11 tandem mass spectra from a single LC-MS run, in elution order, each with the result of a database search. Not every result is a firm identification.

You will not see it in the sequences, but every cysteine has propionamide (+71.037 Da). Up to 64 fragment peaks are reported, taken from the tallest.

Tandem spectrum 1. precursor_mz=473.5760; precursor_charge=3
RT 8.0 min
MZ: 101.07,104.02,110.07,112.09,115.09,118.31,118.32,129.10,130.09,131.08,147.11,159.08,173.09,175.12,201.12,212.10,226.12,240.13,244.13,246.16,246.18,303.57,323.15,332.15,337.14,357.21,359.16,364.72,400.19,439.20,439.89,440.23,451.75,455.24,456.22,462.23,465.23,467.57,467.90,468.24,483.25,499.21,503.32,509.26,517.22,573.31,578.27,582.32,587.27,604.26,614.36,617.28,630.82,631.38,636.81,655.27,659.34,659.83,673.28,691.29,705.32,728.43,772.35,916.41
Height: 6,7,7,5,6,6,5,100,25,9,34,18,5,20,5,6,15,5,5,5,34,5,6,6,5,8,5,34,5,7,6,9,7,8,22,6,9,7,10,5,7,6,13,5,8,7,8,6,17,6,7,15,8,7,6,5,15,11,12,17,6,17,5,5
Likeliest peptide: TGDKDSSPQKEVK
Match confidence: near certain
Elemental formula: C58H99N17O24
Calculated mass: 1417.7049 Da
From protein: Ubiquitin carboxyl-terminal hydrolase 14 (USP14, Q0IIF7)
Ions assigned: 101.07: imm Q, 129.10: y1-18, 130.09: y1-17, 131.08: a2, 147.11: y1, 159.08: b2, 226.12: int. PQ, 244.13: int. DK, 246.18: y2, 337.14: b7-18(2+), 357.21: y3-18, 364.72: y6(2+), 439.89: y12(3+), 440.23: y12(3+) M+1, 451.75: y8(2+), 467.57: prec-18(3+), 467.90: prec-17(3+), 483.25: int. PQKE, 499.21: b5-18, 503.32: y4, 509.26: y9(2+), 517.22: b5, 573.31: y10(2+), 578.27: b11-18(2+), 582.32: int. PQKEV, 587.27: b11(2+), 604.26: b6, 614.36: y5-17, 630.82: y11(2+), 631.38: y5, 636.81: b12(2+), 659.34: y12(2+), 673.28: b7-18, 691.29: b7, 728.43: y6, 916.41: b9

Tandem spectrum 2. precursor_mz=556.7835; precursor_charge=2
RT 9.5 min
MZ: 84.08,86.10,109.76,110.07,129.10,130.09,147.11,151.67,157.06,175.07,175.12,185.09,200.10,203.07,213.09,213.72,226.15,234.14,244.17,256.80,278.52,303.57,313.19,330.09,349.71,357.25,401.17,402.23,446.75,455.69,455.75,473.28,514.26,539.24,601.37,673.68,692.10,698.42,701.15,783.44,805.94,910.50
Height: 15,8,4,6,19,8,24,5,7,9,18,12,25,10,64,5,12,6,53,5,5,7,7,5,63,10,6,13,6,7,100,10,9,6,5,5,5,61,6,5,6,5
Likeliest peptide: SDPDPKAPASK
Match confidence: near certain
Elemental formula: C47H77N13O18
Calculated mass: 1111.5510 Da
From protein: Medium-chain specific acyl-CoA dehydrogenase, mitochondrial (ACADM, Q3SZB4)
Ions assigned: 84.08: imm K-17, 129.10: y1-18, 130.09: y1-17, 147.11: y1, 175.07: a2, 185.09: int. DP-28, 203.07: b2, 213.09: int. DP, 226.15: int. PK, 234.14: y2, 349.71: y7(2+), 402.23: y4, 446.75: y9-18(2+), 455.75: y9(2+), 473.28: y5, 601.37: y6, 698.42: y7, 910.50: y9

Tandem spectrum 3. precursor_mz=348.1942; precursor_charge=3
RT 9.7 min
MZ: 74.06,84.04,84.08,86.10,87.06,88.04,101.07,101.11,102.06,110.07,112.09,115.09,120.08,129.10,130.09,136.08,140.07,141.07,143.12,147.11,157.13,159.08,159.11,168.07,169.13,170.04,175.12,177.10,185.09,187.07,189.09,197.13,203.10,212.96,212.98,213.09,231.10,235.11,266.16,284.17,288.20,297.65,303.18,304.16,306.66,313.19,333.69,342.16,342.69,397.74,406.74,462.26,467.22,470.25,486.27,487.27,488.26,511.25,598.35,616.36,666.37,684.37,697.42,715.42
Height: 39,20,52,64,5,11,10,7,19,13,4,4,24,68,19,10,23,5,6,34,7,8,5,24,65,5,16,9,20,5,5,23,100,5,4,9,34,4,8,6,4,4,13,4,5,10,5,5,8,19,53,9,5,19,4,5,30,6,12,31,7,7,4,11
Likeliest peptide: TEPVKGFHK
Match confidence: near certain
Elemental formula: C48H75N13O13
Calculated mass: 1041.5607 Da
From protein: Lipoamide acyltransferase component of branched-chain alpha-keto acid dehydrogenase complex, mitochondrial (DBT, P11181)
Ions assigned: 74.06: y1(2+), 84.04: imm E-18, 84.08: imm K-17, 101.11: imm K, 102.06: imm E, 110.07: imm H, 120.08: imm F, 129.10: y1-18, 130.09: y1-17, 147.11: y1, 203.10: a2, 213.09: b2-18, 231.10: b2, 266.16: y2-18, 284.17: y2, 342.16: int. GFH, 406.74: y7(2+), 462.26: y8-18(2+), 470.25: y4-18, 488.26: y4, 616.36: y5, 666.37: int. PVKGFH, 715.42: y6

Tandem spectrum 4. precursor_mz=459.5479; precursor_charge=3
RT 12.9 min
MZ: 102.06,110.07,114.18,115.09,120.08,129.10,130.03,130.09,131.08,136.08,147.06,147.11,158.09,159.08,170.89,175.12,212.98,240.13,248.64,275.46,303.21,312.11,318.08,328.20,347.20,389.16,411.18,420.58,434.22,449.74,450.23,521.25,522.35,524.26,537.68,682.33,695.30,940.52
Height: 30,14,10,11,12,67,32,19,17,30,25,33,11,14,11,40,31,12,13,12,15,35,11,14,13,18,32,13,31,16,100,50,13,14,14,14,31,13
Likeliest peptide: CHVIGTCSSAEK
Match confidence: near certain
Elemental formula: C55H93N17O20S2
Calculated mass: 1375.6224 Da
From protein: Prostaglandin reductase-3 (PTGR3, Q24K16)
Ions assigned: 102.06: imm E, 110.07: imm H, 129.10: y1-18, 130.09: y1-17, 147.06: a1, 147.11: y1, 312.11: b2, 347.20: y3, 411.18: b3, 434.22: y4, 521.25: y5, 524.26: b4, 682.33: b6, 695.30: y6

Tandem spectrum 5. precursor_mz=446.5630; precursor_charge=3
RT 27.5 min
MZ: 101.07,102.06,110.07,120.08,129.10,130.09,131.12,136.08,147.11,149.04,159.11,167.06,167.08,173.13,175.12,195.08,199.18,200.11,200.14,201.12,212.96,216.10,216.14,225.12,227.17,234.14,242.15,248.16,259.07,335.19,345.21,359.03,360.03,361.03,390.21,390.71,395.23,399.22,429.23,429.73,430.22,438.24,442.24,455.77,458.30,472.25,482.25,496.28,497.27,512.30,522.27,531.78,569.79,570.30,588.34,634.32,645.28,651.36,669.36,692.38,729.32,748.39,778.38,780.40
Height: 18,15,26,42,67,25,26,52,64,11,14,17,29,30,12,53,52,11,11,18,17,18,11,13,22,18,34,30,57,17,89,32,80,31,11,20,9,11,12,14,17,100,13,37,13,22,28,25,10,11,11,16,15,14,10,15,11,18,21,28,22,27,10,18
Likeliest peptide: AQREDELTFTK
Match confidence: very likely
Elemental formula: C57H92N16O21
Calculated mass: 1336.6623 Da
From protein: 1-phosphatidylinositol 4,5-bisphosphate phosphodiesterase gamma-1 (PLCG1, P08487)
Ions assigned: 101.07: imm Q, 102.06: imm E, 120.08: imm F, 129.10: y1-18, 130.09: y1-17, 147.11: y1, 200.11: b2, 248.16: y2, 395.23: y3, 496.28: y4, 569.79: y9(2+), 729.32: b6

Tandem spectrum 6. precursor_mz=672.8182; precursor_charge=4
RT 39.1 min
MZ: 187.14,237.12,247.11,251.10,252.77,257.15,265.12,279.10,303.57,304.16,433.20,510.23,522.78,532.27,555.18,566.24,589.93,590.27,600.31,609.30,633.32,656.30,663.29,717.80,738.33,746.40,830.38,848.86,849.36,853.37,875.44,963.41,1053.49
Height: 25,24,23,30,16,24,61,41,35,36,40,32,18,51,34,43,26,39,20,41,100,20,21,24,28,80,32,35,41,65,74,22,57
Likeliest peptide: YDEMVESMKKVAGMDVELTVEER
Match confidence: very likely
Elemental formula: C113H186N28O41S3
Calculated mass: 2687.2492 Da
From protein: 14-3-3 protein epsilon (YWHAE, P62261)
Ions assigned: 251.10: a2, 279.10: b2, 304.16: y2, 433.20: y3, 532.27: y4, 633.32: y5, 746.40: y6, 848.86: b15-18(2+), 849.36: b15-17(2+), 875.44: y7, 963.41: b17-17(2+)
Probably co-isolated: EYSLDEVM(+15.99)TSR (2+), giving 510.23: y4, 609.30: y5, 853.37: y7, 1053.49: y9

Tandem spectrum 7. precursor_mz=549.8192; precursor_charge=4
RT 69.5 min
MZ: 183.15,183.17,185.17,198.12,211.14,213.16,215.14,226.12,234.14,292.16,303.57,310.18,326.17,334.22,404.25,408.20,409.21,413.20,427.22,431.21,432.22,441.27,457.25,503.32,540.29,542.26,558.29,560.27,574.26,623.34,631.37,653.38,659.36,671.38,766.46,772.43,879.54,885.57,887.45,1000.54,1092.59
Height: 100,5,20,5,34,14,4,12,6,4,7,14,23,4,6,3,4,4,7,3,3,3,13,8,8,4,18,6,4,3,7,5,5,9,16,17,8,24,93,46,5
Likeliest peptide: LLHAFLALPQYQGLQVAVSK
Match confidence: very likely
Elemental formula: C104H166N26O26
Calculated mass: 2195.2467 Da
From protein: Protein amnionless (AMN, F1MQD9)
Ions assigned: 234.14: y2, 404.25: y4, 503.32: y5, 631.37: y6, 659.36: y12(2+), 766.46: b7, 879.54: b8, 1092.59: y10

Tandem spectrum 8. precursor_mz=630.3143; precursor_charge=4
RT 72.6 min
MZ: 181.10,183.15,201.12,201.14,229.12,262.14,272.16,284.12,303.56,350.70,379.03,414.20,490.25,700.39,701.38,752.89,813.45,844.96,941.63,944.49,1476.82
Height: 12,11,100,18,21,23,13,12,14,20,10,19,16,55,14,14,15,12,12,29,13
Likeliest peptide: DINAYNGEEPTEKLPFPIIDDK
Match confidence: toss-up
Ions assigned: 201.12: a2, 229.12: b2, 262.14: y2, 350.70: y6(2+), 414.20: b4, 490.25: y4, 700.39: y6

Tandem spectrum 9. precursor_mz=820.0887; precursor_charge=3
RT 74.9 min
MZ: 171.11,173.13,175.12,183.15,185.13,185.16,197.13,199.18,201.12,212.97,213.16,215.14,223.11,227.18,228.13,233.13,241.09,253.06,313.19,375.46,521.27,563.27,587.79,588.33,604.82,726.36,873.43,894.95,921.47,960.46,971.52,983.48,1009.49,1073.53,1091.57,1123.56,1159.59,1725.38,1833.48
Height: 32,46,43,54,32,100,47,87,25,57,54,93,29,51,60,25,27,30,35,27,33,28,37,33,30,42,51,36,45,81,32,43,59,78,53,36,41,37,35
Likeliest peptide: LAQAGNEKLELAM(+15.99)LSFFEQFR
Match confidence: very likely
Elemental formula: C111H172N28O33S
Calculated mass: 2457.2362 Da
From protein: Exportin 7 (XPO7, A0A3Q1MPR1)
Ions assigned: 175.12: y1, 185.13: b2, 313.19: b3, 726.36: y5, 873.43: y6, 960.46: y7, 1009.49: y16(2+), 1073.53: y8

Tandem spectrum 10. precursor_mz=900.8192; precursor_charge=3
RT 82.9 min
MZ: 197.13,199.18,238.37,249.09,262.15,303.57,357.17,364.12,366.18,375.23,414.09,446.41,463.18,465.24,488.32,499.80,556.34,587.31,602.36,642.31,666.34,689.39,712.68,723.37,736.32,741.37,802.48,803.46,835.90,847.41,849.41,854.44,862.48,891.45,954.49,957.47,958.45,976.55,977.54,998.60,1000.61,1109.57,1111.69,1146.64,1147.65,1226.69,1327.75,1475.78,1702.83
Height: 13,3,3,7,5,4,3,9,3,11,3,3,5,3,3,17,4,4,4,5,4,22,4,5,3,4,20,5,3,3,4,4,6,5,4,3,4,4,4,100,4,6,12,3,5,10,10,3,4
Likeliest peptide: AVEGPSTVLTTAVM(+15.99)TDLPVISNILSR
Match confidence: near certain
Elemental formula: C117H202N30O40S
Calculated mass: 2699.4415 Da
From protein: Protein MON2 homolog (MON2, A0AAA9T6Y7)
Ions assigned: 197.13: int. PV, 249.09: int. M(+15.99)T, 262.15: y2, 357.17: b4, 364.12: int. M(+15.99)TD, 375.23: y3, 488.32: y4, 499.80: y9(2+), 556.34: y10(2+), 602.36: y5, 642.31: b7, 689.39: y6, 723.37: b8-18, 741.37: b8, 802.48: y7, 998.60: y9, 1109.57: b12-18, 1111.69: y10, 1226.69: b13, 1327.75: y12, 1702.83: b17

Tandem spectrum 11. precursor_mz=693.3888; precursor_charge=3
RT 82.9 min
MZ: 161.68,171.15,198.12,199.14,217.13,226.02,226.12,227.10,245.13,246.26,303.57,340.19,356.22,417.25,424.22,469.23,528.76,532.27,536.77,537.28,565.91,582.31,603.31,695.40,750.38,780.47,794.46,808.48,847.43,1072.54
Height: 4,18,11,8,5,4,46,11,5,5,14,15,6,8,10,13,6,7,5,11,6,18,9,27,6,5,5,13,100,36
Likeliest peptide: VVPELELLLPQPFADEIR
Match confidence: very likely
Elemental formula: C97H156N22O28
Calculated mass: 2077.1459 Da
From protein: N-acylethanolamine-hydrolyzing acid amidase (NAAA, A6QPL8)
Ions assigned: 171.15: a2, 198.12: int. PQ-28, 199.14: b2, 217.13: int. PF-28, 226.12: int. PQ, 227.10: int. PE, 245.13: int. PF, 340.19: int. PEL, 356.22: int. LEL, 417.25: y3, 424.22: y7(2+), 469.23: int. PELE, 532.27: y4, 536.77: y9(2+), 582.31: int. PELEL, 603.31: y5, 695.40: int. PELELL, 750.38: y6, 847.43: y7, 1072.54: y9

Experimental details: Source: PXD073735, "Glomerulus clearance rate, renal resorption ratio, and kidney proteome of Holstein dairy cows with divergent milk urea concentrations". Source organism: Bos taurus. Sample conditions: strain: German Holstein; material: kidney cortex and medulla; medium: total mixed ration, 15% crude protein. Digestion was done with trypsin. Which instrument? Q Exactive HF.